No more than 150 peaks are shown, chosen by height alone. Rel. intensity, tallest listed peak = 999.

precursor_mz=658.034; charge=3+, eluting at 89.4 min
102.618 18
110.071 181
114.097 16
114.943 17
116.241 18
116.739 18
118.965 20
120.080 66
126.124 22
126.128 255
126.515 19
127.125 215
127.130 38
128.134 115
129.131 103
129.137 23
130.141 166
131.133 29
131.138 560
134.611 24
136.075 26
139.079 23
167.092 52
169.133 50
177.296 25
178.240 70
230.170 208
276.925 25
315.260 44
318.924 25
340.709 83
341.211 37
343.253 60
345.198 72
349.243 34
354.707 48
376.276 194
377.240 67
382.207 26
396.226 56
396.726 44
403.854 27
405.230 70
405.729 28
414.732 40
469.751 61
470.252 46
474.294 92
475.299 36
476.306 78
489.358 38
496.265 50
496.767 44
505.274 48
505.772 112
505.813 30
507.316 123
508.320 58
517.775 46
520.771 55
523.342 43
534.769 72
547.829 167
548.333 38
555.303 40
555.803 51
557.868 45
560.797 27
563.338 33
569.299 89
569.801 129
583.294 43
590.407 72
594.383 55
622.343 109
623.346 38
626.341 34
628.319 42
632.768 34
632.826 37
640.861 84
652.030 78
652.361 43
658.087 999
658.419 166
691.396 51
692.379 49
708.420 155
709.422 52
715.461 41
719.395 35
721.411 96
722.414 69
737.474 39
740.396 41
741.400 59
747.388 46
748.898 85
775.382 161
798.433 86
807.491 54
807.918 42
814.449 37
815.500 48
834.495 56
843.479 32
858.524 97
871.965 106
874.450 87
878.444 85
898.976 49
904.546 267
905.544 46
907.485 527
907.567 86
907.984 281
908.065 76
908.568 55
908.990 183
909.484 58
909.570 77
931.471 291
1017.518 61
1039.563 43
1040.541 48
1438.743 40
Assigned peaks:
120.080: imm F
126.124: tag reporter
126.128: tag reporter
127.125: tag reporter
127.130: tag reporter
128.134: tag reporter
129.131: tag reporter
129.137: tag reporter
130.141: tag reporter
131.133: tag reporter
131.138: tag reporter
230.170: intact tag
349.243: a1
376.276: y1
377.240: b1
476.306: b2
489.358: y2
517.775: b7++
547.829: y7++
548.333: y7++ iso1
563.338: b3
590.407: y3
640.861: y9++
652.030: precursor-H2O+++
652.361: precursor-H2O+++ iso1
692.379: b4
737.474: y4
748.898: y11++
798.433: y12++
878.444: b6
1017.518: b7-NH3
Putative peptide: [+229.1629]-FVSEADRNSFTLK[+229.1629]
Est. probability: 99%
Also possible: nothing close
Mods: a TMT 6/10/11-plex tag on the N-terminus and a TMT 6/10/11-plex tag on K13
Formula: C83[13C]8H144N20[15N]2O26
Monoisotopic mass: 1971.0831 Da
Cleavages seen: 10 of 12
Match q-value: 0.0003
Organism: Felis catus
Measured neutral mass: 1971.080 Da

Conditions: Origin (species): Felis catus. Tissue bead-beaten in RIPA, spiked with beta-lactoglobulin, reduced, alkylated, acetone precipitated, trypsin/Lys-C digested, TMT 6-plex labelled, pooled, RP and SCX cleaned; nanoLC-MS/MS on Orbitrap Fusion Lumos, three injections per TMT set. Recorded for this sample: material: kidney medulla. The proteins underwent trypsin digestion. Source instrument: Orbitrap Fusion Lumos.